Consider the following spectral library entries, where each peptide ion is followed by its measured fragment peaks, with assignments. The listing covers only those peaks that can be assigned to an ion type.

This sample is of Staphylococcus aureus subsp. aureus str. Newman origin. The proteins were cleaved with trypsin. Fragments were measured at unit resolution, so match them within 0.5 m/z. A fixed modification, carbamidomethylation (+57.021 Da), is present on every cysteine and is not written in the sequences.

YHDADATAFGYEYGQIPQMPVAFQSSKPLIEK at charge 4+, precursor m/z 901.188
599.38		0.27 y5
600.74		0.53 y16³⁺
638.60		0.19 y17³⁺
722.85		0.39 y13²⁺
787.89		0.47 y14²⁺
814.73		0.23 y7
845.44		0.28 b8
883.66		1.00 y8-H2O
884.47		0.26 y8-H2O M+1
957.27		0.84 y17²⁺
992.42		0.13 b9
1021.40		0.40 y18²⁺
1029.63		0.42 y9
1049.76		0.85 y19²⁺
1131.12		0.26 y20²⁺
1176.83		0.14 y10
1196.01		0.17 y21²⁺
1247.80		0.15 y11
1249.00		0.13 y11 M+1
1443.95		0.64 y13
1444.92		0.50 y13 M+1
Assignment confidence: confident